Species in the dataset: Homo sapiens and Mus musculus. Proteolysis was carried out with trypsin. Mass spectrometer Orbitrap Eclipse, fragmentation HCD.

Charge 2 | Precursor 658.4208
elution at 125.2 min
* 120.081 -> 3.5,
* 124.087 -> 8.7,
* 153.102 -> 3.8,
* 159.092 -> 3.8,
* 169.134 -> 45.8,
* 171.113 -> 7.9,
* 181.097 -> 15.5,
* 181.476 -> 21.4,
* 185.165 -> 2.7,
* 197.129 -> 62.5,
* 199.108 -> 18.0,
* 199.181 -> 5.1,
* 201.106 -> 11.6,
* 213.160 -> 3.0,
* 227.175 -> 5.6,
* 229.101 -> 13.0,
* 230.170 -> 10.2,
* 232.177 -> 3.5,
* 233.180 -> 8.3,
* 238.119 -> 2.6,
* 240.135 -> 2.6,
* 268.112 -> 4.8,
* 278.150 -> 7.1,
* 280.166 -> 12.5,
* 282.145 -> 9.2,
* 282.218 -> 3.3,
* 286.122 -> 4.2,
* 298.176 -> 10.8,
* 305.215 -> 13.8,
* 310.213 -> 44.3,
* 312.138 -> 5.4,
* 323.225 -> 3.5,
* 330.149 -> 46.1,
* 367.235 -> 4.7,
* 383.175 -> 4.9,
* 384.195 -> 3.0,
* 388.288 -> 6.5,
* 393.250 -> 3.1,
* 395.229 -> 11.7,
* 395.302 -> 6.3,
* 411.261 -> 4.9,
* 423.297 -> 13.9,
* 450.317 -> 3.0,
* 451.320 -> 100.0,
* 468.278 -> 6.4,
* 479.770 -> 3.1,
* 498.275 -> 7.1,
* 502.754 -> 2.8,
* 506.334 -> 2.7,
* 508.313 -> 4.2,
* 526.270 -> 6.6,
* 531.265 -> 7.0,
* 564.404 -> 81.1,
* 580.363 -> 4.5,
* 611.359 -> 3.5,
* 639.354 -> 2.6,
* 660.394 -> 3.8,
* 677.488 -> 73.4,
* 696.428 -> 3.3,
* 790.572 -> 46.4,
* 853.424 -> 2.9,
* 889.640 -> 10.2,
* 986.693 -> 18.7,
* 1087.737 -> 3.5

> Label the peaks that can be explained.
451.320 y1 +K[TMTpro], 564.404 y2 +L, 677.488 y3 +L, 790.572 y4 +I, 889.640 y5 +V, 986.693 y6 +P, 1087.737 y7 +T, 229.101 b2 +MP, 330.149 b3 +T, 526.270 b5 +PV, 639.354 b6 +I, 312.138 b3-H2O, 201.106 a2, 498.275 a5, 611.359 a6, 169.134 internal-PV-CO, 171.113 internal-PT-CO, 181.097 internal-PT-H2O, 185.165 internal-VI-CO, 197.129 internal-PV, 199.108 internal-PT, 199.181 internal-IL-CO, 213.160 internal-VI, 227.175 internal-IL, 280.166 internal-TPV-H2O, 298.176 internal-TPV, 310.213 internal-PVI, 395.229 internal-PTPV, 411.261 internal-TPVI, 423.297 internal-PVIL, 508.313 internal-PTPVI, 305.215 cleaved tag

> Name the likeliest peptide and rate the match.
- MPTPVILLK[TMTpro] (99%)

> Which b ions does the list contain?
b2, b3, b5 and b6.

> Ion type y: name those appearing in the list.
y1, y2, y3, y4, y5, y6 and y7.

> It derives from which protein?
T-complex protein 1 subunit eta (CCT7, Q99832, Homo sapiens), residues 2 to 10; number of other genes with the same peptide: 1.